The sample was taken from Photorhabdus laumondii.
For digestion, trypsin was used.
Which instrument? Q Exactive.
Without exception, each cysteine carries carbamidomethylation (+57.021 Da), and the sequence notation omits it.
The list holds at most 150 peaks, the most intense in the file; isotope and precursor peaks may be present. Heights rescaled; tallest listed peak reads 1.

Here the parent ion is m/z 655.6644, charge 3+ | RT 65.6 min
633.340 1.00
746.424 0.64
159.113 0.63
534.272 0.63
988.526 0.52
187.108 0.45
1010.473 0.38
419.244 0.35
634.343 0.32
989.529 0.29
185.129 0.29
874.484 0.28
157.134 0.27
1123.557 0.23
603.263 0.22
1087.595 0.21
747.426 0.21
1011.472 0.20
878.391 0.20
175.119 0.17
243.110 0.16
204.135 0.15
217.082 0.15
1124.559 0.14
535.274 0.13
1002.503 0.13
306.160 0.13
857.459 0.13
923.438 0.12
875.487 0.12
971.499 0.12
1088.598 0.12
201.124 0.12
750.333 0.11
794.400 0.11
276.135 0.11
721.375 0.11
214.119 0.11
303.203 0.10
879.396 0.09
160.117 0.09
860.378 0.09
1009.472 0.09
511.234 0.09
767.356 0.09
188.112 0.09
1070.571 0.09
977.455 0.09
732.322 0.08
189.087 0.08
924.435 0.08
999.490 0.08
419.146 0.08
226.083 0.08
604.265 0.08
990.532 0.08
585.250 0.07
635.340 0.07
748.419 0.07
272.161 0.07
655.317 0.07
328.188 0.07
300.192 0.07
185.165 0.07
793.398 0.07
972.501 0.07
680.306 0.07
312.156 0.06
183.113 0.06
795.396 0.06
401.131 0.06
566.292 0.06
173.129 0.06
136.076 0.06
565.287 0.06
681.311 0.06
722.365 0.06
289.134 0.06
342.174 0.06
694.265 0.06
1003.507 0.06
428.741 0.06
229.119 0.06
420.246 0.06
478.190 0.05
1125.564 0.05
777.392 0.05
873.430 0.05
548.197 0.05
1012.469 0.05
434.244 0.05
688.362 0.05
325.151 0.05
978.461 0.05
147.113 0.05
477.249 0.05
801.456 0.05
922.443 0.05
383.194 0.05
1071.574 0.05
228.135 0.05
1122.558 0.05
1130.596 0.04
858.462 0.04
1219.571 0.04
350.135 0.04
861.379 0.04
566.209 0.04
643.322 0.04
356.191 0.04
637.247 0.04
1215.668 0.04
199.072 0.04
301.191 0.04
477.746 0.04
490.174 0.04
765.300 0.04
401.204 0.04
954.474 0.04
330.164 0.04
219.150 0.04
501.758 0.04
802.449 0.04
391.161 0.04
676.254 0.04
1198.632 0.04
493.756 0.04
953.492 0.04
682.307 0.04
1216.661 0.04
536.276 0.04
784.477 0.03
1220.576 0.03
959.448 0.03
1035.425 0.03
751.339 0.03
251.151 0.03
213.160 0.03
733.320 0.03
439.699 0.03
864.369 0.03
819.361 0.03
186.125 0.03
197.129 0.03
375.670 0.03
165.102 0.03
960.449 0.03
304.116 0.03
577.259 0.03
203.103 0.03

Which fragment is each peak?
175.12: y1 +R, 306.16: y2 +M, 419.24: y3 +I, 534.27: y4 +D, 633.34: y5 +V, 746.42: y6 +L, 874.48: y7 +Q, 988.53: y8 +N, 1087.60: y9 +V, 565.29: y14^3, 185.13: b2 +IA, 272.16: b3 +S, 401.20: b4 +E, 603.26: b6 +SD, 750.33: b7 +F, 878.39: b8 +Q, 977.46: b9 +V, 1219.57: b11 +NQ, 289.13: y2-NH3, 857.46: y7-NH3, 428.74: y7-H2O^2, 971.50: y8-NH3, 1070.57: y9-NH3, 1198.63: y10-NH3, 383.19: b4-H2O, 585.25: b6-H2O, 732.32: b7-H2O, 860.38: b8-H2O, 959.45: b9-H2O, 157.13: a2, 185.17: internal LV-CO, 186.13: internal VN-CO, 189.09: internal SE-CO, 199.07: internal SE-H2O, 201.12: internal DI-CO, 213.16: internal LV, 214.12: internal VN, 217.08: internal SE, 228.14: internal QV, 229.12: internal DI, 243.11: internal NQ, 276.14: internal FQ, 304.12: internal SES, 328.19: internal LVD, 342.17: internal QVN, 350.14: internal SDF, 356.19: internal NQL, 391.16: internal DFQ, 419.15: internal SESD, 478.19: internal SDFQ, 420.25: y3+i, 535.27: y4+i, 536.28: y4+2i, 604.27: b6+i, 634.34: y5+i, 635.34: y5+2i, 733.32: b7-H2O+i, 747.43: y6+i, 748.42: y6+2i, 751.34: b7+i, 858.46: y7-NH3+i, 861.38: b8-H2O+i, 875.49: y7+i, 879.40: b8+i, 960.45: b9-H2O+i, 972.50: y8-NH3+i, 978.46: b9+i, 989.53: y8+i, 990.53: y8+2i, 1071.57: y9-NH3+i, 1088.60: y9+i, 1220.58: b11+i

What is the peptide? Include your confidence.
IASESDFQVNQLVDIMR
Estimated probability: 99%
Lower-ranked matches: none